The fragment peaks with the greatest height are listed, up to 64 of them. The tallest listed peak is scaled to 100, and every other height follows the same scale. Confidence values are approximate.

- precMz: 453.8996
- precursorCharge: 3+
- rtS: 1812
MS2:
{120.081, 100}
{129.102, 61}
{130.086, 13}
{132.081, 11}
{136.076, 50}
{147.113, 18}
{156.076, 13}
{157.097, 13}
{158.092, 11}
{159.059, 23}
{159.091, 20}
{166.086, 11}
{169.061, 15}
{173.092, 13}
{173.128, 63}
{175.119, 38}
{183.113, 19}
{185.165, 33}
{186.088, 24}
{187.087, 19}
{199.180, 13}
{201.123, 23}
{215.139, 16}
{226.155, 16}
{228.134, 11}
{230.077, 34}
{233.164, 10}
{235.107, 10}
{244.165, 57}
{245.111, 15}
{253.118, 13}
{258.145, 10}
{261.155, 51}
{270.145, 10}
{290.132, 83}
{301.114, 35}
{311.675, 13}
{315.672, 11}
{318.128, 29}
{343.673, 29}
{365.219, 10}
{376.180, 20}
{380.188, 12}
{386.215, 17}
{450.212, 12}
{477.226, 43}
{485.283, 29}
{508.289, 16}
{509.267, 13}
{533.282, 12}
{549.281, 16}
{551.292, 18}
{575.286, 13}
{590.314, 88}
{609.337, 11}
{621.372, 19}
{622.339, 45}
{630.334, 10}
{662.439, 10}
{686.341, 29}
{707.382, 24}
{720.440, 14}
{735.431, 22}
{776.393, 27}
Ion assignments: 175.119: y_1 | 450.212: y_3 | 549.281: y_4 | 686.341: y_5 | 343.673: y_5^2 | 509.267: y_8^2 | 228.134: b_2 | 158.092: y_1-17 | 386.215: y_3-64 | 485.283: y_4-64 | 622.339: y_5-64 | 311.675: y_5-64^2 | 120.081: Imm-F
First choice: INDAFLHVM[Oxidation]QR
P(correct): 99%
Lower-ranked matches: n/a
Chemical formula: C59H94N18O17S
Share of listed intensity explained: 23%
Cleavages seen: 6 of 10
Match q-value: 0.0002
Species: Mus musculus
Observed mass: 1358.677 Da
Order taken from the database: I1-N2, A4-L6, M9-Q10

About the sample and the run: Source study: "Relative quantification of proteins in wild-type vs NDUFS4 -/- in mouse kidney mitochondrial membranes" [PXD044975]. Sample source (organism): Mus musculus. The sample: material: kidney mitochondrial membranes; genotype: wild type; health: healthy; time: age 4-5 weeks. Proteolysis was carried out with trypsin. Which instrument and fragmentation? Q Exactive HF and HCD.